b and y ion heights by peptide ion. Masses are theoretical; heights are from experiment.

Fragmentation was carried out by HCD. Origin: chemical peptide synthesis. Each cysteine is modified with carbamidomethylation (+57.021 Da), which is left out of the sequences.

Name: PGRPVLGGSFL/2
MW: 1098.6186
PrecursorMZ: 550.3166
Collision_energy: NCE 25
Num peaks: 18
132.102 320 y1+
279.170 543 y2+
311.183 137 b3+
339.208 27 b7++
366.202 42 y3+
367.719 61 b8++
411.235 546 b9++
480.245 114 y5+
484.769 799 b10++
507.304 125 b5+
593.329 86 y6+
620.388 287 b6+
677.409 98 b7+
734.431 213 b8+
789.451 77 y8+
821.463 999 b9+
968.531 585 b10+
1002.573 45 y10+

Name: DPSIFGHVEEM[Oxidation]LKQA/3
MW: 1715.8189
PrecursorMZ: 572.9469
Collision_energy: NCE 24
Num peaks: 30
213.087 240 b2+
218.114 99 y2+
300.119 207 b3+
346.208 40 y3+
368.189 16 y6++
377.680 20 b7++
413.203 79 b4+
427.214 12 b8++
459.293 28 y4+
482.244 24 y8++
491.735 30 b9++
550.774 56 y9++
556.256 36 b10++
560.271 47 b5+
579.285 216 y10++
606.328 17 y5+
629.774 46 b11++
652.819 999 y11++
686.316 19 b12++
709.361 273 y12++
735.371 42 y6+
750.364 46 b13++
752.877 666 y13++
754.352 24 b7+
801.403 15 y14++
814.393 40 b14++
864.413 43 y7+
963.482 12 y8+
1258.541 11 b11+
1371.625 12 b12+

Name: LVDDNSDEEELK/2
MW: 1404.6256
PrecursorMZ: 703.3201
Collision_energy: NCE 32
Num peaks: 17
147.113 63 y1+
213.160 410 b2+
260.197 75 y2+
328.187 91 b3+
389.239 45 y3+
443.214 41 b4+
518.282 60 y4+
557.257 20 b5+
644.289 17 b6+
646.778 45 y11++
647.325 63 y5+
762.352 93 y6+
849.384 154 y7+
963.427 158 y8+
1078.453 149 y9+
1193.480 999 y10+
1292.549 82 y11+

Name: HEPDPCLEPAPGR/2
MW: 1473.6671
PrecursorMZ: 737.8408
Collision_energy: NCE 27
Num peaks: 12
267.109 999 b2+
479.188 145 b4+
497.283 194 y5+
498.750 84 y9++
604.790 91 y11++
626.326 40 y6+
669.311 49 y12++
978.399 38 b8+
996.493 442 y9+
1146.488 39 b10+
1208.573 994 y11+
1337.615 43 y12+

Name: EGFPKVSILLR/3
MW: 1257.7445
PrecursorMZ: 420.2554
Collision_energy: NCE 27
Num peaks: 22
144.605 2 y2++
175.119 132 y1+
187.071 27 b2+
201.147 73 y3++
257.689 19 y4++
288.203 438 y2+
301.205 5 y5++
334.140 6 b3+
350.739 2 y6++
401.287 999 y3+
414.787 139 y7++
463.313 430 y8++
514.371 185 y4+
536.847 55 y9++
565.358 57 y10++
601.403 248 y5+
658.356 5 b6+
700.472 143 y6+
745.388 13 b7+
828.567 25 y7+
858.472 4 b8+
925.619 8 y8+

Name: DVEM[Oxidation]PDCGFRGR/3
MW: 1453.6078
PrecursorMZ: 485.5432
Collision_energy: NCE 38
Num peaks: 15
175.119 82 y1+
215.103 199 b2+
232.140 70 y2+
268.159 7 y4++
296.669 31 y5++
344.145 66 b3+
376.685 999 y6++
388.242 5 y3+
434.198 120 y7++
482.725 861 y8++
556.242 65 y9++
592.331 19 y5+
620.763 55 y10++
867.389 13 y7+
964.442 21 y8+

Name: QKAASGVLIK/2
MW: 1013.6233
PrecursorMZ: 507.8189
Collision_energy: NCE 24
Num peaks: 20
147.113 306 y1+
257.161 48 b2+
260.197 143 y2+
321.682 7 b7++
328.198 92 b3+
373.281 92 y3+
378.224 21 b8++
399.235 23 b4+
434.766 10 b9++
443.790 163 y9++
472.349 16 y4+
486.267 6 b5+
529.371 159 y5+
616.403 312 y6+
642.357 16 b7+
687.440 327 y7+
755.441 52 b8+
758.477 999 y8+
868.525 38 b9+
886.572 21 y9+

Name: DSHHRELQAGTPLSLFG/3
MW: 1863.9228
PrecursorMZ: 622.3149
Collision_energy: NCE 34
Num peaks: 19
223.108 918 y2+
336.192 33 y3+
340.125 73 b3+
438.210 22 b7++
477.184 36 b4+
502.239 179 b8++
537.757 125 b9++
566.268 265 b10++
616.792 999 b11++
633.285 19 b5+
665.318 106 b12++
721.860 300 b13++
765.376 300 b14++
821.918 38 b15++
875.412 41 b7+
1003.470 61 b8+
1074.508 42 b9+
1131.529 38 b10+
1232.577 130 b11+

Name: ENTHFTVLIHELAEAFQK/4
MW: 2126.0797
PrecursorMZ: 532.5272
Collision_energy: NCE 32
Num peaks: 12
147.113 559 y1+
275.171 195 y2+
422.240 321 y3+
493.277 736 y4+
536.775 999 y9++
593.317 174 y10++
622.320 405 y5+
649.859 298 y11++
693.357 309 y6+
699.393 165 y12++
806.441 227 y7+
935.483 297 y8+